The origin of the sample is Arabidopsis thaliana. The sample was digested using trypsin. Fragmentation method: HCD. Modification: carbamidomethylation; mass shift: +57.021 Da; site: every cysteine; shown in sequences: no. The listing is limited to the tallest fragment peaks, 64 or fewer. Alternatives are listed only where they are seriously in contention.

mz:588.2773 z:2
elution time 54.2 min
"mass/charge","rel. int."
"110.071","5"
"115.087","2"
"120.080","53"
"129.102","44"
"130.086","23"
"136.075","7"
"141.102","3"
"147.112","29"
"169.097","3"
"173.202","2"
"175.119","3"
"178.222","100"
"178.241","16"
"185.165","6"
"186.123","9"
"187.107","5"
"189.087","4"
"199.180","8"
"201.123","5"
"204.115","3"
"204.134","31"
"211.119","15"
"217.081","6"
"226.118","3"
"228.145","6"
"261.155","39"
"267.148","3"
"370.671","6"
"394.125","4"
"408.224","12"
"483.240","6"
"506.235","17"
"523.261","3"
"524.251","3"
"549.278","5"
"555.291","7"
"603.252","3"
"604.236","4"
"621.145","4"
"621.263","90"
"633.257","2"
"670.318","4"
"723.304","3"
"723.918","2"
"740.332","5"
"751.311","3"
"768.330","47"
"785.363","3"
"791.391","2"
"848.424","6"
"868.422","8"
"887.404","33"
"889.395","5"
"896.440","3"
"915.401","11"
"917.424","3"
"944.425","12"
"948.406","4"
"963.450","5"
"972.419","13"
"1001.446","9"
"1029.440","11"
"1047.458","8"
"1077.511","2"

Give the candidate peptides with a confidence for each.
ARYDDFFGGK
Est. probability: 0.99
Other contenders: none found

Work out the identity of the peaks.
* 120.080 = Imm-F
* 129.102 = y1-18
* 130.086 = y1-17
* 136.075 = Imm-Y
* 147.112 = y1
* 186.123 = y2-18
* 187.107 = y2-17
* 204.134 = y2
* 211.119 = b2-17
* 228.145 = b2
* 261.155 = y3
* 394.125 = YDD internal
* 408.224 = y4
* 506.235 = b4
* 555.291 = y5
* 603.252 = b5-18
* 604.236 = b5-17
* 621.263 = b5
* 670.318 = y6
* 740.332 = a6
* 768.330 = b6
* 887.404 = a7
* 915.401 = b7
* 944.425 = a8
* 948.406 = y8
* 972.419 = b8
* 1001.446 = a9
* 1029.440 = b9

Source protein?
M phase phosphoprotein 10 (MPP10, Q9FJY5), residues 244 to 253; it is shared, with other genes numbering 4.

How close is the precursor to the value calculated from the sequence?
From the calculated m/z, 588.2776, an error of -0.6 ppm follows.

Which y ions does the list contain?
y1, y2, y3, y4, y5, y6 and y8.

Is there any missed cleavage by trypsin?
1: after R2.